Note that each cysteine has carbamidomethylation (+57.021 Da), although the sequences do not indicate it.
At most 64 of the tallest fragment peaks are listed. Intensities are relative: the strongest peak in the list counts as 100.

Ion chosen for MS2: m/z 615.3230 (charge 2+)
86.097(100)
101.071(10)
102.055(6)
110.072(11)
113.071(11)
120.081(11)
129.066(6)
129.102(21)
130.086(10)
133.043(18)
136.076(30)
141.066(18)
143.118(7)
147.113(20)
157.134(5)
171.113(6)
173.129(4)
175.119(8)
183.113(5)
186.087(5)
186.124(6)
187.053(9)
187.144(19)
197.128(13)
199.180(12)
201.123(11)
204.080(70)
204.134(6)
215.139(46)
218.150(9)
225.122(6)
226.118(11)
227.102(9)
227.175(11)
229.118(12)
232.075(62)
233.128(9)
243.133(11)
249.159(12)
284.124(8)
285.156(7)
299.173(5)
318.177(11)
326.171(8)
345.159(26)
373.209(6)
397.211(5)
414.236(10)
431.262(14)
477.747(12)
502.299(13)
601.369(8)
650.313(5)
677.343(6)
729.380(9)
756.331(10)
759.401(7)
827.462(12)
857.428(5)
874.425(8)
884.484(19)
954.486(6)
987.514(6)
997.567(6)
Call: EILDAEQLNGK, 0.50 or ELLDAEQLNGK, 0.50
I/L variants: identical fragment masses.
Fragment annotation (top candidate): 86.097 [imm(L/I)], 101.071 [imm(Q)], 102.055 [a1], 129.102 [y1-H2O], 130.086 [y1-NH3], 147.113 [y1], 186.124 [y2-H2O], 204.134 [y2], 215.139 [a2], 225.122 [b2-H2O], 243.133 [b2], 285.156 [int. LNG], 318.177 [y3], 414.236 [y4-NH3], 431.262 [y4], 759.401 [y7], 874.425 [y8], 987.514 [y9]

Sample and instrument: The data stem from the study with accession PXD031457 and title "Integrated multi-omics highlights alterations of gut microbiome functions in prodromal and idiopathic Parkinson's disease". Sample details: organism: human gut metagenome; material: feces. Digestion: trypsin. Instrument for these spectra: Q Exactive HF.